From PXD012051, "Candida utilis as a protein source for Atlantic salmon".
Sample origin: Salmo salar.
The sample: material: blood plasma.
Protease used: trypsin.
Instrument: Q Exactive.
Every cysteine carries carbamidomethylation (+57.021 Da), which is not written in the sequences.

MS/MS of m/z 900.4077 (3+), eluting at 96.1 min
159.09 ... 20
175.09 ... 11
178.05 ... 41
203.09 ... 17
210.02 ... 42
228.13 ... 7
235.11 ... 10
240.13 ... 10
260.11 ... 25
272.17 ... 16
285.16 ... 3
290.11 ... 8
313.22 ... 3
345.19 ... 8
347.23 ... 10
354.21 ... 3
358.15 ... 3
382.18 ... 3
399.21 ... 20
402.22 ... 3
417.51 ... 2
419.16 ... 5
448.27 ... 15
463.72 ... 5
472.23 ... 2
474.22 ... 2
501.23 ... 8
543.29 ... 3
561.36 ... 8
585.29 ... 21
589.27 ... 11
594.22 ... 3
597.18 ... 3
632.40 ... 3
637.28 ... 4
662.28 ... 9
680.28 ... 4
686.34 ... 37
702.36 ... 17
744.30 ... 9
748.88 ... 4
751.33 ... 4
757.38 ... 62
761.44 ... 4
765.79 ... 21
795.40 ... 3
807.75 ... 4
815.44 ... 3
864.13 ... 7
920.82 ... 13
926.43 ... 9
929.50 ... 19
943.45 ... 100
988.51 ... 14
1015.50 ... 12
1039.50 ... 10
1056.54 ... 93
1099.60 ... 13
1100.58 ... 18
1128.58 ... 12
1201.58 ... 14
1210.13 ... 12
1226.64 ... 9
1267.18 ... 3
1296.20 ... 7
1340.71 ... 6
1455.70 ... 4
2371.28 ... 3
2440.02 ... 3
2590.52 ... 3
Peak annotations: 399.21 y(3); 585.29 y(4); 686.34 y(5); 757.38 y(6); 943.45 y(7); 472.23 y(7)++; 1056.54 y(8); 1226.64 y(10); 1455.70 y(12); 680.28 b(5); 751.33 b(6); 765.79 b(14)++; 382.18 y(3)-NH3; 926.43 y(7)-NH3; 463.72 y(7)-NH3++; 1039.50 y(8)-NH3; 290.11 b(2)-H2O; 419.16 b(3)-H2O; 662.28 b(5)-H2O; 285.16 internal NGI; 474.22 internal TEKD; 159.09 imm W
Peptide call: [Carbamyl]-YTEKDAGESGYDNGIIWATWHSR (probable, 90%)
Mods: carbamylation on the N-terminus; Chemical formula: C119H167N33O40; Theoretical neutral mass: 2698.2048 Da; Intensity explained: 49%; Bond coverage: 11 of 22; Precursor neutral mass: 2698.201 Da